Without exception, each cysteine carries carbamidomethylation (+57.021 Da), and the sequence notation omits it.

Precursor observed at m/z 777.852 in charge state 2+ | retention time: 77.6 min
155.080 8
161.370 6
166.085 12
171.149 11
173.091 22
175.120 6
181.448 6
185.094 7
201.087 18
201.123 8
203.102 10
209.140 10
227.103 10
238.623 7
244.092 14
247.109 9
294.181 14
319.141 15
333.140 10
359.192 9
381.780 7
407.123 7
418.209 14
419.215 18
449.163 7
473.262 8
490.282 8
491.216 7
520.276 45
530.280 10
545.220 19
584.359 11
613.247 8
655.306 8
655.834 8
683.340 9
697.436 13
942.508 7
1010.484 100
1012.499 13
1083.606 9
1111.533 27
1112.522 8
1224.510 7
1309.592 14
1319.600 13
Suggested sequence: AEDQTPETYPEFK [near certain]
Theoretical neutral mass: 1553.6886 Da
Bonds covered: 6 of 12
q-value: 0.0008
Source protein: DMSO reductase chain A (dmsA, O67280)
Protein positions: 953-965
Protein's organism: Aquifex aeolicus
Precursor neutral mass: 1553.689 Da
Peak identities:
| m/z | ion |
|---|---|
| 173.091 | a2+ |
| 201.087 | b2+ |
| 227.103 | int(PE) |
| 244.092 | int(DQ) |
| 294.181 | y2+ |
| 491.216 | int(PETY) |
| 520.276 | y4+ |
| 545.220 | b5+ |
| 683.340 | y5+ |
| 1010.484 | y8+ |
| 1111.533 | y9+ |

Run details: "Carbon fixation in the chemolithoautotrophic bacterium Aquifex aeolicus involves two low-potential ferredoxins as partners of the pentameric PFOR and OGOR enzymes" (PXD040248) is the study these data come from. Organism of origin: Aquifex aeolicus. Sample conditions: strain: VF5; material: cells; medium: SME mineral medium with thiosulfate under H2/CO2; time: late exponential phase; extract: total protein extract (5% SDS), S-Trap digestion. Proteolytic enzyme: trypsin. Spectra were recorded on Q Exactive using HCD fragmentation.